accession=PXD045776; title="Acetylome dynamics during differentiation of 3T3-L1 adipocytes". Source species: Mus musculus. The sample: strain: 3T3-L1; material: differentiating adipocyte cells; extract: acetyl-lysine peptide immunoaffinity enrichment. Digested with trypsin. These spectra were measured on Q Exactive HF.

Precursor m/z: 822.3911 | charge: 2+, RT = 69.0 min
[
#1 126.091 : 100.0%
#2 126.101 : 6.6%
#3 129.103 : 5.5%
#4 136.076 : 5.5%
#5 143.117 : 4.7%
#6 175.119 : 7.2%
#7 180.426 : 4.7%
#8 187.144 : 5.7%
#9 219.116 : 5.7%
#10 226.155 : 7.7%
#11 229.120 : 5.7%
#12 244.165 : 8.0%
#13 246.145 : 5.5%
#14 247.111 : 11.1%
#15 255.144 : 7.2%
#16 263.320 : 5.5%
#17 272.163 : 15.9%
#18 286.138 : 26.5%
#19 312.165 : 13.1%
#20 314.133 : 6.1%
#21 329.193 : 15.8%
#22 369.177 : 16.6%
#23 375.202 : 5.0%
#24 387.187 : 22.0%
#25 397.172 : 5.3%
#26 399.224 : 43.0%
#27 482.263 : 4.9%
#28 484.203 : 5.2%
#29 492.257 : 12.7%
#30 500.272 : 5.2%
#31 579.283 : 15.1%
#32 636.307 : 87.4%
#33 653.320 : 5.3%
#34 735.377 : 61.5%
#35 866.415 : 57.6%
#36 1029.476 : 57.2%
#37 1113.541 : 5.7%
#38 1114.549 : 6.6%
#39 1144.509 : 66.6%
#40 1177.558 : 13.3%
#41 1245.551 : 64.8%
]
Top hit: IDK(ac)TDYMVGSYGPR [near certain]
Modifications: acetylation on K3
Monoisotopic mass: 1642.7661 Da
Precursor mass error: +0.9 ppm
Intensity explained: 84%
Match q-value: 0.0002
From protein: Rho GDP-dissociation inhibitor 1 (Arhgdia, Q99PT1)
Residues: 139-152
Neutral mass: 1642.768 Da
Annotated peaks: imm. K(ac)-NH3 = 126.09, imm. Y = 136.08, imm. K(ac) = 143.12, y1 = 175.12, b2 = 229.12, y2-NH3 = 255.14, DK(ac) internal = 286.14, y3-NH3 = 312.17, y3 = 329.19, DK(ac)T-H2O internal = 369.18, DK(ac)T internal = 387.19, b3 = 399.22, b4-H2O = 482.26, y4 = 492.26, b4 = 500.27, y5 = 579.28, y6 = 636.31, y7 = 735.38, y8 = 866.42, y9 = 1029.48, y10 = 1144.51, y11 = 1245.55